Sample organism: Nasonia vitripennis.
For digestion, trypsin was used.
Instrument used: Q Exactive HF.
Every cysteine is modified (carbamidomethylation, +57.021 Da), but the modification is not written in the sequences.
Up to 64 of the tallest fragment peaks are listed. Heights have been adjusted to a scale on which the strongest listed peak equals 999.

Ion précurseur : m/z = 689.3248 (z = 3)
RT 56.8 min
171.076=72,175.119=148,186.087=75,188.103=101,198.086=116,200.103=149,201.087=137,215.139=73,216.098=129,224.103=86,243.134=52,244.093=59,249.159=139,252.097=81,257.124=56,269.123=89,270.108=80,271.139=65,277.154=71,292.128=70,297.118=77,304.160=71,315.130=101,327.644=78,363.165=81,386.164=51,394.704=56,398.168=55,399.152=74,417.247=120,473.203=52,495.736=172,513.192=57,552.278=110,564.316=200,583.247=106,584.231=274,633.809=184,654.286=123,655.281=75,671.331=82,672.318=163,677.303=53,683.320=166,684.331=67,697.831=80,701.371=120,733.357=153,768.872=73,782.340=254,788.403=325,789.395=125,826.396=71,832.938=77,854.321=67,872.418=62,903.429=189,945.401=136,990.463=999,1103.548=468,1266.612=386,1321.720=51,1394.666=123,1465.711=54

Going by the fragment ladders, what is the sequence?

Since the precursor at m/z 689.3248 has charge 3+, its neutral mass is 2064.953 Da.

Reading the y ions from the C-terminus, with water plus a proton (19.018) as the start:
y1 175.119: +156.101 = R
y2 304.160: +129.041 = E
y3 417.247: +113.087 = L/I
y4 564.316: +147.069 = F
y5 701.371: +137.055 = H
y6 788.403: +87.032 = S
y7 903.429: +115.026 = D
y8 990.463: +87.034 = S
y9 1103.548: +113.085 = L/I
y10 1266.612: +163.064 = Y
y11 1394.666: +128.054 = Q
y12 1465.711: +71.045 = A
How far from the last y ion to MH+? 600.25 = a gap of unknown composition

The steps fix [600.25 Da]AQYLSDSHFLER, where a mass stands for residues that they leave open. I and L are not distinguished.

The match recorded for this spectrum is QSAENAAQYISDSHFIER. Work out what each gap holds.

QSAENA accounts for the 600.25 gap (calc. 600.250).
Calculated mass 2064.950 Da; observed 2064.953 Da.

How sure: near certain
Interpreted peaks: y1 (175.119) | int. NA (186.087) | a2 (188.103) | b2-H2O (198.086) | int. AQ (200.103) | int. AE (201.087) | int. IE-CO (215.139) | b2 (216.098) | int. IE (243.134) | int. EN (244.093) | int. YI-CO (249.159) | int. NAA (257.124) | b3-H2O (269.123) | b3-NH3 (270.108) | int. AAQ (271.139) | int. YI (277.154) | int. QY (292.128) | int. AEN-H2O (297.118) | y2 (304.160) | int. AEN (315.130) | int. AQY (363.165) | int. AENA (386.164) | y6++ (394.704) | b4-H2O (398.168) | b4-NH3 (399.152) | y3 (417.247) | y8++ (495.736) | b5-NH3 (513.192) | y9++ (552.278) | y4 (564.316) | b6-H2O (583.247) | b6-NH3 (584.231) | y10++ (633.809) | b7-H2O (654.286) | precursor-H2O+++ (683.320) | y11++ (697.831) | y5 (701.371) | y12++ (733.357) | y13++ (768.872) | b8-H2O (782.340) | y6 (788.403) | y7 (903.429) | b9-H2O (945.401) | y8 (990.463) | y9 (1103.548) | y10 (1266.612) | y11 (1394.666) | y12 (1465.711)